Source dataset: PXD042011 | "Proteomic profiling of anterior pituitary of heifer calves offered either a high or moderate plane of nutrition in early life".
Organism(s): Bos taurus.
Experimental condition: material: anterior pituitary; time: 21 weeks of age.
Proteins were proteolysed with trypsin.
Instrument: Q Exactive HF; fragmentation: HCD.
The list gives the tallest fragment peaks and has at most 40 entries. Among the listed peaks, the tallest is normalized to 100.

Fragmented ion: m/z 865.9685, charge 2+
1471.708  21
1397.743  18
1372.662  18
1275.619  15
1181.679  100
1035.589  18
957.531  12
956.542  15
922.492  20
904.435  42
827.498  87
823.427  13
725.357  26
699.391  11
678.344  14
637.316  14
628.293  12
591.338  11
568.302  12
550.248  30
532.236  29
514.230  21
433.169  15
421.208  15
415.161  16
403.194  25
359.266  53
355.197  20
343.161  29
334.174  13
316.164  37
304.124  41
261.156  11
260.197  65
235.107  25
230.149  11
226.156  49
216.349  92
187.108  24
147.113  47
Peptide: FSVSEPKEPGQSVVIK
Estimated probability: 99%
Mods: none
Chemical formula: C78H127N19O25
Theoretical neutral mass: 1729.9251 Da
Explained intensity: 66%
Bond coverage: 10 of 15
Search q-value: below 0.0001
Organism: Bos taurus
What each peak is:
| m/z | ion |
|---|---|
| 1181.679 | y11 |
| 827.498 | y8 |
| 260.197 | y2 |
| 359.266 | y3 |
| 226.156 | int(PK) |
| 147.113 | y1 |
| 904.435 | b8 |
| 316.164 | b3-H2O |
| 550.248 | b5 |
| 532.236 | b5-H2O |
| 403.194 | b4-H2O |
| 235.107 | b2 |
| 187.108 | int(SV) |
| 355.197 | int(EPK) |
| 1372.662 | b13 |
| 1397.743 | y13 |
| 421.208 | b4 |
| 956.542 | y9 |
| 637.316 | b12^2+ |
| 334.174 | b3 |
| 628.293 | b12-H2O^2+ |
| 699.391 | y13^2+ |
| 591.338 | y11^2+ |